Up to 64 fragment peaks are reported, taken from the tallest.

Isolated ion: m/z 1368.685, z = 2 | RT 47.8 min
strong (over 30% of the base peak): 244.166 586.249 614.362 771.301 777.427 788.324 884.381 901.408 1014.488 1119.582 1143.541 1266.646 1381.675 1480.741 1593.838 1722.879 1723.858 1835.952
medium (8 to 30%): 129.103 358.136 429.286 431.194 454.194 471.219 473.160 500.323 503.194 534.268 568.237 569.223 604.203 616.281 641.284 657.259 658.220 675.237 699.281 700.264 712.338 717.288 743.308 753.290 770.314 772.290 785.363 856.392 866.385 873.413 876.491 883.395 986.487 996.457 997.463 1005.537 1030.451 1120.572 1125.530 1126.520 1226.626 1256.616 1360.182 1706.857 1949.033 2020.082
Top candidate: LGDNADMALIELVDFNEVYNAGKPK
Chance of being right: 99%
Formula: C121H190N30O40S | Calculated mass: 2735.3476 Da | Intensity explained: 79% | Cleavages seen: 18 of 24 | Organism: Cellulophaga lytica | Neutral mass: 2735.355 Da
Interpreted peaks:
244.166  y2+
429.286  y4+
500.323  y5+
614.362  y6+
777.427  y7+
876.491  y8+
1005.537  y9+
1119.582  y10+
1266.646  y11+
1381.675  y12+
1480.741  y13+
1593.838  y14+
1722.879  y15+
1835.952  y16+
1949.033  y17+
2020.082  y18+
471.219  b5+
586.249  b6+
717.288  b7+
788.324  b8+
901.408  b9+
1014.488  b10+
1143.541  b11+
1256.616  b12+
129.103  y1-H2O+
454.194  b5-NH3+
568.237  b6-H2O+
569.223  b6-NH3+
699.281  b7-H2O+
700.264  b7-NH3+
770.314  b8-H2O+
771.301  b8-NH3+
883.395  b9-H2O+
884.381  b9-NH3+
997.463  b10-NH3+
1125.530  b11-H2O+
1126.520  b11-NH3+
873.413  a9+
1360.182  p-NH3++
358.136  int(GDNA)
431.194  int(DMAL)

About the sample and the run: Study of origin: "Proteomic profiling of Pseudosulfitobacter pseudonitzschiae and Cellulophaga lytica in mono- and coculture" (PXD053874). Organisms in this study: Cellulophaga lytica and Pseudosulfitobacter pseudonitzschiae. The digesting enzyme was trypsin. Recorded with HCD fragmentation (instrument: Orbitrap Exploris 480).